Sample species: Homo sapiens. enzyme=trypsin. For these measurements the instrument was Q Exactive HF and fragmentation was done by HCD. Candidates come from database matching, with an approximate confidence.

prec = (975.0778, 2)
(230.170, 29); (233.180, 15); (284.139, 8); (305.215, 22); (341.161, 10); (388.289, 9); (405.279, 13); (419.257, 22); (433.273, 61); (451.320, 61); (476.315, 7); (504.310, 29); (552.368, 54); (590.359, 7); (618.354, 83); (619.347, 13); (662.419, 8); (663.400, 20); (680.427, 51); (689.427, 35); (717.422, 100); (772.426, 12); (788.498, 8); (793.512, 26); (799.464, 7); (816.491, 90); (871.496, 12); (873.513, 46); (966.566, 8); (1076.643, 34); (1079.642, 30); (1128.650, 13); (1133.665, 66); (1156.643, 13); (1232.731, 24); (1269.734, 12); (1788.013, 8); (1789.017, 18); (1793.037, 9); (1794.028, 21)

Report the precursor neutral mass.
(m/z − 1.00728) × 2 = 1948.141 Da.

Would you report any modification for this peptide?
Yes: a TMTpro tag on the N-terminus and a TMTpro tag on K12.

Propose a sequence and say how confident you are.
[TMTpro]-QANVVGPWIQTK[TMTpro]
Reliability: 0.99

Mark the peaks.
284.139: int. PW, 305.215: intact tag, 341.161: int. GPW, 405.279: a1, 433.273: b1, 451.320: y1, 476.315: a2, 504.310: b2, 552.368: y2, 590.359: a3, 618.354: b3, 662.419: y3-18, 663.400: y3-17, 680.427: y3, 689.427: a4, 717.422: b4, 788.498: a5, 793.512: y4, 799.464: b5-17, 816.491: b5, 873.513: b6, 966.566: p-17^2, 1076.643: y6, 1128.650: a8, 1133.665: y7, 1156.643: b8, 1232.731: y8, 1269.734: b9

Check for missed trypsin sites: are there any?
None.